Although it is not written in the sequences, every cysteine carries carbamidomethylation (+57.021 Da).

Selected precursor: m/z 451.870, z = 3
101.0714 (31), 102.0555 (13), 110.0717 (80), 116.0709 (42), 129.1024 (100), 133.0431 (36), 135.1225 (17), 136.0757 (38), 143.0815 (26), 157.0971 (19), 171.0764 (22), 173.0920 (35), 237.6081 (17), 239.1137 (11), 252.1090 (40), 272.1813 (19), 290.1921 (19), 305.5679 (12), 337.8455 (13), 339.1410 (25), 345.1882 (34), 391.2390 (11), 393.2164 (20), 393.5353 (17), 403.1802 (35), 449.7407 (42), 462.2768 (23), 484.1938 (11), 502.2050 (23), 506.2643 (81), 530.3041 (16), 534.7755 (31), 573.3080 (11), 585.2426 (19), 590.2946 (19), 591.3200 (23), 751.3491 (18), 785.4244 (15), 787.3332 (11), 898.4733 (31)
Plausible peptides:
- HNSYTCEATHK[+6.0201] 99%
Modified residues: a heavy SILAC label on K11 | Explained intensity: 39% | Cleavages seen: 8 of 10 | Measured neutral mass: 1352.588 Da | Order not shown by the fragments: H1-N2, H10-K11
Interpreted peaks:
101.0714 31 unknown
102.0555 13 imm E
110.0717 80 imm H
116.0709 42 unknown
129.1024 100 unknown
133.0431 36 imm C(cam)
135.1225 17 y1-H2O
136.0757 38 imm Y
143.0815 26 unknown
157.0971 19 unknown
171.0764 22 unknown
173.0920 35 unknown
237.6081 17 unknown
239.1137 11 unknown
252.1090 40 b2
272.1813 19 y2-H2O
290.1921 19 y2
305.5679 12 unknown
337.8455 13 unknown
339.1410 25 b3
345.1882 34 unknown
391.2390 11 y3
393.2164 20 unknown
393.5353 17 unknown
403.1802 35 unknown
449.7407 42 unknown
462.2768 23 y4
484.1938 11 b4-H2O
502.2050 23 b4
506.2643 81 unknown
530.3041 16 unknown
534.7755 31 unknown
573.3080 11 y5-H2O
585.2426 19 b5-H2O
590.2946 19 unknown
591.3200 23 y5
751.3491 18 y6
785.4244 15 unknown
787.3332 11 unknown
898.4733 31 unknown

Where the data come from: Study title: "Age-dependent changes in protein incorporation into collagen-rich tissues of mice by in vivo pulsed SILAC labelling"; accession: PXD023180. This one is from Mus musculus. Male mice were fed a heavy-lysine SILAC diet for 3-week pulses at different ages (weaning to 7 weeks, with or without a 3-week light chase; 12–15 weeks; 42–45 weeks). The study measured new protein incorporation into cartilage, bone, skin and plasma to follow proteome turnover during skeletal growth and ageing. Sample details: treatment: pulsed SILAC heavy lysine diet. Peptides were generated by digestion with trypsin. MS/MS fragmentation: HCD.